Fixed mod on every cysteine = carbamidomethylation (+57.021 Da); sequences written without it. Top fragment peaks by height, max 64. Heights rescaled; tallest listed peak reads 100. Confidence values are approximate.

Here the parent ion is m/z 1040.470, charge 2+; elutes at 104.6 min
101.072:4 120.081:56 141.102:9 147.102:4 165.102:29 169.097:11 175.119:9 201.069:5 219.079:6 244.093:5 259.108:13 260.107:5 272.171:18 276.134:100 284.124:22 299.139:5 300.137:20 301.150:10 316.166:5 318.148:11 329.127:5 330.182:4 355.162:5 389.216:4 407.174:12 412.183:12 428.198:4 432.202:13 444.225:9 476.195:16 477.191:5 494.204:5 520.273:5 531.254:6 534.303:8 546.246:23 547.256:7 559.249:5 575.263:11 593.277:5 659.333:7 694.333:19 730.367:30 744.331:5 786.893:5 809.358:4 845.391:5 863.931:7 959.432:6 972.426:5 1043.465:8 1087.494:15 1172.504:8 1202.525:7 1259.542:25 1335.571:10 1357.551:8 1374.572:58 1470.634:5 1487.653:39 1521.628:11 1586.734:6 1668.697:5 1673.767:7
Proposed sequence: FQMSVIN[Deamidated]GDQNDAINCPR
Confidence in the match: 99%
Mods: deamidation on N7
Intensity explained: 69%
Cleavages seen: 16 of 17
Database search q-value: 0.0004
Stretches of unproven order: F1-Q2
Marked peaks:
101.072 4 immonium Q
120.081 56 immonium F
141.102 9 unassigned
147.102 4 unassigned
165.102 29 unassigned
169.097 11 unassigned
175.119 9 y_1
201.069 5 internal-MS-H2O
219.079 6 internal-MS
244.093 5 internal-DQ
259.108 13 b_2-NH3
260.107 5 internal-QM
272.171 18 y_2
276.134 100 b_2
284.124 22 unassigned
299.139 5 unassigned
300.137 20 internal-MSV-H2O
301.150 10 unassigned
316.166 5 unassigned
318.148 11 internal-MSV
329.127 5 unassigned
330.182 4 unassigned
355.162 5 unassigned
389.216 4 unassigned
407.174 12 b_3
412.183 12 unassigned
428.198 4 unassigned
432.202 13 y_3
444.225 9 unassigned
476.195 16 b_4-H2O
477.191 5 unassigned
494.204 5 b_4
520.273 5 unassigned
531.254 6 unassigned
534.303 8 unassigned
546.246 23 y_4
547.256 7 unassigned
559.249 5 unassigned
575.263 11 b_5-H2O
593.277 5 b_5
659.333 7 y_5
694.333 19 unassigned
730.367 30 y_6
744.331 5 y_13^2+
786.893 5 unassigned
809.358 4 unassigned
845.391 5 y_7
863.931 7 unassigned
959.432 6 y_8
972.426 5 unassigned
1043.465 8 unassigned
1087.494 15 y_9
1172.504 8 unassigned
1202.525 7 y_10
1259.542 25 y_11
1335.571 10 unassigned
1357.551 8 y_12-NH3
1374.572 58 y_12
1470.634 5 y_13-NH3
1487.653 39 y_13
1521.628 11 unassigned
1586.734 6 y_14
1668.697 5 unassigned
1673.767 7 y_15

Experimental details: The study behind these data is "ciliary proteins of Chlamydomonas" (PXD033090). Sample: Chlamydomonas reinhardtii. Conditions of this sample: strain: 21gr (CC-1690, mt+); genotype: wild type; material: cilia. Digestion of the proteins employed trypsin. Fragment spectra were generated by HCD and measured on Q Exactive HF.